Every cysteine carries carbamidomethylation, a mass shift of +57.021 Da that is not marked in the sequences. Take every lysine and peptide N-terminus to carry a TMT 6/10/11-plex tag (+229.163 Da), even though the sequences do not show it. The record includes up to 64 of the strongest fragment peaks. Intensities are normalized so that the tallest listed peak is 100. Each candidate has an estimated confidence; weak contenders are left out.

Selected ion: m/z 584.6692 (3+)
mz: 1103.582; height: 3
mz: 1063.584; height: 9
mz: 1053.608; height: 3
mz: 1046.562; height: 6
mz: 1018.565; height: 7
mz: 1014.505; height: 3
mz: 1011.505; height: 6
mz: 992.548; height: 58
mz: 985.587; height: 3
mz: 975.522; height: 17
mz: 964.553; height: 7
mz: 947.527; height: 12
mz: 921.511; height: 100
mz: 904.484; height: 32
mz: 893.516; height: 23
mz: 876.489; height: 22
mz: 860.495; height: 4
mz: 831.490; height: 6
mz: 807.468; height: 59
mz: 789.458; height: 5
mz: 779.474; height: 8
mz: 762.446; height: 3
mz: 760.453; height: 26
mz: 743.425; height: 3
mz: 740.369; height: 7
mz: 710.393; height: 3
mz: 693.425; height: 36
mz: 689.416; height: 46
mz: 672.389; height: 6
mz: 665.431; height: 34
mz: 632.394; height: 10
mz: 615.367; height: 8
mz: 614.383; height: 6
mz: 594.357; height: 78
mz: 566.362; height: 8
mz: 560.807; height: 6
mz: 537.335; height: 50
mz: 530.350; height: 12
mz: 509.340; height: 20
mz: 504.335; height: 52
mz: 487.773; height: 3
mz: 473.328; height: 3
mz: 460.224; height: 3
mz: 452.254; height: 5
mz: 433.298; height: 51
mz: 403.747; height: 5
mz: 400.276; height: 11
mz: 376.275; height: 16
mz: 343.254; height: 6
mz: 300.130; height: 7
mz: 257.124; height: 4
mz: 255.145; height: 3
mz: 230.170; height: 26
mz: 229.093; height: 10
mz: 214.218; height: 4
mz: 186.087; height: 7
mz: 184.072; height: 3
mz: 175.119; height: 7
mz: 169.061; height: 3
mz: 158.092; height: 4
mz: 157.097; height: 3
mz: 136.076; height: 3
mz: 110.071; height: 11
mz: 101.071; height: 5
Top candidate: LGHGVNNAAGQAGK [very strong]
Chemical formula: C69[13C]8H128N22[15N]2O22 | Mass error: +0.8 ppm | Explained intensity: 88% | Backbone bonds with an ion: 13 of 13 | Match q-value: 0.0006 | Precursor neutral mass: 1750.986 Da
Fragment annotation:
imm. Q 101.071
imm. H 110.071
int GV 157.097
int NA-CO 158.092
int NA 186.087
int NN 229.093
intact tag 230.170
int NAA 257.124
int NNA 300.130
b_1 343.254
y_1 376.275
b_2 400.276
y_2 433.298
b_7-H2O++ 452.254
b_8-H2O++ 487.773
y_3 504.335
a_3 509.340
b_3 537.335
b_10++ 560.807
a_4 566.362
b_4 594.357
y_4-H2O 614.383
y_4-NH3 615.367
y_4 632.394
a_5 665.431
y_5-NH3 672.389
y_5 689.416
b_5 693.425
y_6-NH3 743.425
y_6 760.453
a_6 779.474
b_6-H2O 789.458
b_6 807.468
y_7 831.490
a_7 893.516
b_7-NH3 904.484
b_7 921.511
a_8 964.553
b_8-NH3 975.522
b_8 992.548
b_9-NH3 1046.562
b_9 1063.584
b_10-NH3 1103.582

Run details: Sample: Homo sapiens. Sample conditions: material: esophageal biopsy; multiplexed: Barrett's esophagus, paired adjacent normal and non-Barrett's control biopsies. Proteins were proteolysed with trypsin. The mass spectrometer was Q Exactive HF-X. Multiply charged fragments may be listed at their singly charged m/z, since the data were charge-deconvoluted.